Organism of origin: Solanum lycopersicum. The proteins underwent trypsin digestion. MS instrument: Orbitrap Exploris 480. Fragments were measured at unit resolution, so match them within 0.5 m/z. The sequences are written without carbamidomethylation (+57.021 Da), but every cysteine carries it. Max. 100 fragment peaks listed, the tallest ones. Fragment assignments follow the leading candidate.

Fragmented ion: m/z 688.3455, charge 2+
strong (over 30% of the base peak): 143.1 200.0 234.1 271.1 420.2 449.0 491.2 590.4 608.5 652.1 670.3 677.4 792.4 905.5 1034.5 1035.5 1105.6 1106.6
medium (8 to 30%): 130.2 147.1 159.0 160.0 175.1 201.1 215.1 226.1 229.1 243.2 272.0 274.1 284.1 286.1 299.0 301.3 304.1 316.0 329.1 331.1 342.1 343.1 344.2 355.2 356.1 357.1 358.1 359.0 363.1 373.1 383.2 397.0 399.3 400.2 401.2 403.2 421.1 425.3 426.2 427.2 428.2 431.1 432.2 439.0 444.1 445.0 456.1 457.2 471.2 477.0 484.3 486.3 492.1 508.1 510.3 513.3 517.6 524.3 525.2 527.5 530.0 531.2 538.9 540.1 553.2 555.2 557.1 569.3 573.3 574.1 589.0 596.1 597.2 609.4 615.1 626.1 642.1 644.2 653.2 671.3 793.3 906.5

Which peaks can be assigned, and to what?
143.1: b2
147.1: y1
159.0: imm(W)
234.1: y2
243.2: a3
271.1: b3
342.1: b4
403.2: y3-NH3
420.2: y3
421.1: y3 isotope
471.2: b5
491.2: y4
492.1: y4 isotope
573.3: y5-NH3
590.4: y5
677.4: y6
792.4: y7
793.3: y7 isotope
905.5: y8
906.5: y8 isotope
1034.5: y9
1035.5: y9 isotope
1105.6: y10
1106.6: y10 isotope

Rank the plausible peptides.
AAQAEIDSVAWSK (near certain, 99%)

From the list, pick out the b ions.
b2, b3, b4 and b5.

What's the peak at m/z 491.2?
The signal at m/z 491.2 is annotated y4: the last 4 residues (AWSK), charge 1+.

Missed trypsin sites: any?
Zero.